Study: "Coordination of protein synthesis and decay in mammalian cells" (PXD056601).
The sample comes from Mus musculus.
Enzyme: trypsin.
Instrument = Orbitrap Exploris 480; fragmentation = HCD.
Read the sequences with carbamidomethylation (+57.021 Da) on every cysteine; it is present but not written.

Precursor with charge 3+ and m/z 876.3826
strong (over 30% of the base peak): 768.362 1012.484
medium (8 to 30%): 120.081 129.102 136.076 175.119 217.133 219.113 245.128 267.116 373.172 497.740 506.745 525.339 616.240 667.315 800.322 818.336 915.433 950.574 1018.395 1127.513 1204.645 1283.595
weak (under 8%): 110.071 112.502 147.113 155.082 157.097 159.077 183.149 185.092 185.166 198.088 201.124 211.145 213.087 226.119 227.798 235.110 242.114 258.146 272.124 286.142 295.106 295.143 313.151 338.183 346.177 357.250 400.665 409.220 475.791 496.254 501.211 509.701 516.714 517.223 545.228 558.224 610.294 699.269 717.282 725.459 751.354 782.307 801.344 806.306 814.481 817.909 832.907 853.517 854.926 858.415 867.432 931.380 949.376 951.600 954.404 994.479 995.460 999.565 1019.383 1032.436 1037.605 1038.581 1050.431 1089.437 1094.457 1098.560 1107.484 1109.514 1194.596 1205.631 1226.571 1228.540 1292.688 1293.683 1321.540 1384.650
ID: YMPGSAGMDTTMTGVDPFTGNSAYR (prob. 99%)
Modifications: none
Calculated monoisotopic mass: 2626.1138 Da
Precursor mass error: +4.6 ppm
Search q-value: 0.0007
Peak annotations:
120.081,imm. F
129.102,internal GV-CO
136.076,imm. Y
155.082,internal PG
157.097,internal GV
159.077,internal SA
175.119,y1
185.092,internal DP-CO
213.087,internal DP
217.133,internal PF-CO
242.114,internal PGS
245.128,internal PF
258.146,internal TGV
267.116,a2
272.124,internal GVD
295.106,b2
313.151,internal PGSA
338.183,y2
346.177,internal PFT
373.172,internal TGVD
409.220,y3
496.254,y4
497.740,y9-H2O++
501.211,internal PGSAGM
506.745,y9++
610.294,y5
667.315,y6
768.362,y7
915.433,y8
994.479,y9-H2O
995.460,y9-NH3
1012.484,y9
1109.514,y10-H2O
1127.513,y10
1226.571,y11
1283.595,y12
1384.650,y13